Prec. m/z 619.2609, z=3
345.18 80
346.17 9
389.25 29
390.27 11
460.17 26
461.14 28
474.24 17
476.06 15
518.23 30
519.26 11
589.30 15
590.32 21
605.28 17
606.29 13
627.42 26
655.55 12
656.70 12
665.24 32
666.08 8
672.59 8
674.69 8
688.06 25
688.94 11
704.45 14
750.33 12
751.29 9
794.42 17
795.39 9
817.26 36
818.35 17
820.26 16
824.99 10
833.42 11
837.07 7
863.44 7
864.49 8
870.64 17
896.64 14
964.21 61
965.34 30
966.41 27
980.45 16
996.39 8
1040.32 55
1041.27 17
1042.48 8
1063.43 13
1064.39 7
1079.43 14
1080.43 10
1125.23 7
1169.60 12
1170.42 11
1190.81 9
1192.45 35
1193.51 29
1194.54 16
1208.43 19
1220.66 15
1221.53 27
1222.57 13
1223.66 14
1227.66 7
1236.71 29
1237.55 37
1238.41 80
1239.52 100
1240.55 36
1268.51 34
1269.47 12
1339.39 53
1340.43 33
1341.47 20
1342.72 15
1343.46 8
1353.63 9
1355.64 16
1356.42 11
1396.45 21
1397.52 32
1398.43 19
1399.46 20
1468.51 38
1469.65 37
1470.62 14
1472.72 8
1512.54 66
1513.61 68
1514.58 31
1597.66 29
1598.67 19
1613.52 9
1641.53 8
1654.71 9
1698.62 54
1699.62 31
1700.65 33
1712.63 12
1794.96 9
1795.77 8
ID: KNEEM[+15.9949]EVM[+15.9949]EVEDEGR [very strong]
PTMs: oxidation on M5 and oxidation on M8
Bond coverage: 12 of 14
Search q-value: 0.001
Protein match: Microfibrillar-associated protein 1A (Mfap1a, C0HKD8)
Position in protein: 160-174
Organism: Mus musculus
Observed mass: 1854.761 Da
What each peak is: 345.18 is z3; 460.17 is z4; 589.30 is z5; 817.26 is z7; 964.21 is z8; 1063.43 is z9; 1192.45 is z10; 1339.39 is z11; 1468.51 is z12; 1597.66 is z13; 389.25 is c3; 518.23 is c4; 665.24 is c5; 794.42 is c6; 1040.32 is c8; 1268.51 is c10; 1397.52 is c11; 1512.54 is c12; 1641.53 is c13; 1698.62 is c14

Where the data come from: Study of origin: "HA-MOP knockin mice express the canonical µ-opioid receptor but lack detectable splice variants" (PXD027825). The analysed material came from Mus musculus. Experimental condition: material: brain HA immunoprecipitate, HA-MOP gel band; genotype: HA-MOP knock-in (HA-tagged Oprm1); treatment: fentanyl; dose: 300 µg/kg i.p; time: 15 min; extract: anti-HA immunoprecipitation, in-gel tryptic digest. Proteins were subjected to digestion with trypsin. Instrument: LTQ Orbitrap Velos, ETD. Expect fragment mass errors of up to 0.5 m/z.